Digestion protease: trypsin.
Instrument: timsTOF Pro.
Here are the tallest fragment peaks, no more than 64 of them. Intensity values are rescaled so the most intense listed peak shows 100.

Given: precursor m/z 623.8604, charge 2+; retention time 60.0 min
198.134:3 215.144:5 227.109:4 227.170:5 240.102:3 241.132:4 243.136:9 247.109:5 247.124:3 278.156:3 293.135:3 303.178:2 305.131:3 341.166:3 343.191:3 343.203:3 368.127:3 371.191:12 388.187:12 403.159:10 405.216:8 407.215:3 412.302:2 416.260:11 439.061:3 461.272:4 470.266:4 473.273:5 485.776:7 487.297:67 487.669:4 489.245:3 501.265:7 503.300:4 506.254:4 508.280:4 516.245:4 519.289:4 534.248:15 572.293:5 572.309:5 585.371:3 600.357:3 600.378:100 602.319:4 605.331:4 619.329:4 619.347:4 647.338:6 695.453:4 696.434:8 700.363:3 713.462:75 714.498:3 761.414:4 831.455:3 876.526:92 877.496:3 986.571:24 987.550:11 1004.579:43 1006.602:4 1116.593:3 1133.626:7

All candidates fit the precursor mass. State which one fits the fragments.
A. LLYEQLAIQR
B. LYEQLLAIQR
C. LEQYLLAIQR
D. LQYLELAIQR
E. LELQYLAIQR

Chosen: C (LEQYLLAIQR). b and y ions with a match: 8 for A, 9 for B, 13 for C, 9 for D and 9 for E.

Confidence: secure
Peak assignments:
| m/z | ion |
|---|---|
| 243.136 | b(2) |
| 303.178 | y(2) |
| 371.191 | b(3) |
| 416.260 | y(3) |
| 461.272 | int YLLA |
| 470.266 | y(4)-NH3 |
| 487.297 | y(4) |
| 516.245 | b(4)-H2O |
| 534.248 | b(4) |
| 600.378 | y(5) |
| 619.347 | a(5) |
| 647.338 | b(5) |
| 696.434 | y(6)-NH3 |
| 713.462 | y(6) |
| 831.455 | b(7) |
| 876.526 | y(7) |
| 987.550 | y(8)-NH3 |
| 1004.579 | y(8) |
| 1116.593 | y(9)-NH3 |
| 1133.626 | y(9) |